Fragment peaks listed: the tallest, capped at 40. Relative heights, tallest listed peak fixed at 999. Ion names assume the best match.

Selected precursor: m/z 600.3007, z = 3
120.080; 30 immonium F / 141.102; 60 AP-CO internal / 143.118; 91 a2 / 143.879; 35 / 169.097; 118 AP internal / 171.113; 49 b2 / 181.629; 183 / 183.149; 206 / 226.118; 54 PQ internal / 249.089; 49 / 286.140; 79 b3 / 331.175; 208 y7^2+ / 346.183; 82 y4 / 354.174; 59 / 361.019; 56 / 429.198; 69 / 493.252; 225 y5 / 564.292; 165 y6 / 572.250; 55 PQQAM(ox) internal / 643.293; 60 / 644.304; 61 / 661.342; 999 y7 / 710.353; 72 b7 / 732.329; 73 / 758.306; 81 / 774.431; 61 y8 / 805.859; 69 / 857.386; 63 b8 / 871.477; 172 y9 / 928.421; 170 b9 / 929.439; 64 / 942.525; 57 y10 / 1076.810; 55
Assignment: AVDPQQAM(ox)APIPAFGGGR, probability 0.99
Molecular formula: C78H123N23O24S
Calculated mass: 1797.8832 Da
Precursor mass error: -1.6 ppm
Explained intensity: 72%
Bonds covered: 10 of 17
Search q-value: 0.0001
Source protein: Small ribosomal subunit protein eS17z (RPS17A, P49205)
Species: Arabidopsis thaliana
Precursor neutral mass: 1797.880 Da
Peptide ends: one end was not made by the enzyme
Residues whose order the peaks leave open: A1-V2, P4-A7, G15-R18

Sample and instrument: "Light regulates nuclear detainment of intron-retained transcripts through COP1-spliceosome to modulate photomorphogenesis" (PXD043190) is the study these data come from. Sample from Arabidopsis thaliana. The sample: genotype: DCS1 overexpression (YFP tag); treatment: immunoprecipitation bait DCS1 (YFP tag). Protein cleavage by trypsin. Instrument and fragmentation method: Orbitrap Fusion, HCD.